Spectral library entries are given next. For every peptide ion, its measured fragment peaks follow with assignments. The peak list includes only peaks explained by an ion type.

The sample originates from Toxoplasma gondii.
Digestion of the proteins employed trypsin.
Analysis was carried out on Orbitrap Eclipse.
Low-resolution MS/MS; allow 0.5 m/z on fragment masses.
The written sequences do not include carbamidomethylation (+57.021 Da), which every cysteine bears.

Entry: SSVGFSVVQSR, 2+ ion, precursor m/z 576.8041
[120.03,209] [F immonium]
[147.16,350] [a2]
[175.14,262] [b2 or y1]
[256.16,310] [b3-H2O]
[262.19,115] [y2]
[390.24,138] [y3]
[460.24,127] [b5-H2O]
[489.33,384] [y4]
[490.42,132] [y4 isotope]
[588.51,317] [y5]
[675.49,809] [y6]
[676.60,161] [y6 isotope]
[822.54,208] [y7]
[879.58,999] [y8]
[880.64,553] [y8 isotope]
[978.62,169] [y9 or b10]
Reliability: near certain, 99%

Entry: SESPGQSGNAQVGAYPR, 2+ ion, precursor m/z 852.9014
[157.06,68] [y1-H2O]
[175.14,51] [y1]
[189.07,79] [a2]
[217.07,170] [b2]
[255.27,75] [y2-NH3]
[272.21,338] [y2]
[304.12,58] [b3]
[435.26,132] [y3]
[441.25,61] [b5-NH3]
[506.24,54] [y4]
[563.32,531] [y5]
[564.37,190] [y5 isotope]
[662.37,268] [y6]
[663.42,111] [y6 isotope]
[692.64,229] [y14-H2O++]
[701.60,999] [y14++]
[745.26,311] [y15++]
[790.53,247] [y7]
[791.46,113] [y7 isotope]
[861.53,180] [y8]
[975.56,121] [y9]
[976.61,85] [y9 isotope]
[1032.65,374] [y10]
[1033.64,295] [y10 isotope]
[1102.66,58] [y11-NH3]
[1119.67,498] [y11]
[1142.50,56] [b12]
[1247.67,62] [y12]
[1304.75,139] [y13]
[1401.87,110] [y14]
[1402.79,103] [y14 isotope]
Reliability: near certain, 99%

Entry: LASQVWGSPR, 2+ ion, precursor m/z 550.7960
[157.15,622] [a2]
[175.11,171] [y1]
[185.13,430] [b2]
[272.18,126] [y2 or b3]
[359.23,95] [y3]
[382.24,67] [b4-H2O]
[400.20,74] [b4]
[416.27,389] [y4]
[499.35,95] [b5]
[602.33,999] [y5]
[603.29,396] [y5 isotope]
[701.44,511] [y6]
[702.42,236] [y6 isotope]
[829.55,132] [y7 or b8]
[916.56,559] [y8]
[917.53,205] [y8 isotope]
[987.57,145] [y9]
[988.60,76] [y9 isotope]
Reliability: near certain, 99%

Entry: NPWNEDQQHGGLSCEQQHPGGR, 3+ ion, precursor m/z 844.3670
[110.07,195] [H immonium]
[159.05,351] [W immonium]
[175.15,111] [y1]
[184.12,155] [a2]
[381.28,181] [b3-NH3]
[386.21,999] [y4]
[387.25,201] [y4 isotope]
[398.21,236] [b3]
[523.34,388] [y5]
[535.11,120] [y9++]
[578.41,142] [y10++]
[651.34,152] [y6]
[692.06,210] [y13++]
[760.52,401] [y14++]
[779.52,131] [y7]
[806.67,555] [y21+++]
[838.66,261] [precursor-H2O+++]
[888.62,308] [y16++]
[946.26,318] [y17++]
[1001.68,201] [y18-H2O++]
[1010.77,299] [y18++]
[1067.77,958] [y19++]
[1068.58,455] [y9]
[1069.51,117] [y9 isotope]
[1073.77,125] [b18++]
[1155.60,260] [y10]
[1160.81,499] [y20++]
[1382.78,283] [y13]
[1383.83,124] [y13 isotope]
Reliability: near certain, 99%

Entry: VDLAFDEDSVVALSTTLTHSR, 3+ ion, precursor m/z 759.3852
[120.10,509] [F immonium]
[197.15,261] [b2-H2O]
[215.14,872] [b2]
[328.13,490] [b3]
[399.25,332] [y3 or b4]
[500.28,289] [y4]
[528.30,248] [b5-H2O]
[546.13,329] [b10++ or b5]
[593.53,250] [y11++]
[631.47,285] [b12++]
[714.43,265] [y6]
[808.53,258] [y15++]
[865.87,264] [y16++]
[902.55,756] [y8]
[903.63,364] [y8 isotope]
[939.84,641] [b18++ or y17++]
[998.66,278] [y9-NH3]
[1015.72,475] [y9]
[1016.73,320] [y9 isotope]
[1086.77,999] [y10]
[1087.76,377] [y10 isotope]
[1185.74,519] [y11]
[1186.93,374] [y11 isotope]
Reliability: near certain, 99%

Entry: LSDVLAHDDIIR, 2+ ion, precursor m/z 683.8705
[173.12,171] [a2]
[175.15,285] [y1]
[298.16,296] [b3-H2O]
[316.18,529] [b3]
[387.27,451] [a4]
[401.35,162] [y3]
[415.27,267] [b4]
[420.29,308] [y7++]
[476.93,197] [y8++]
[516.33,201] [y4]
[526.39,275] [y9++]
[627.42,432] [y11++]
[631.40,512] [y5]
[768.53,624] [y6]
[769.46,141] [y6 isotope]
[839.50,999] [y7]
[840.45,498] [y7 isotope]
[952.67,476] [y8]
Reliability: near certain, 99%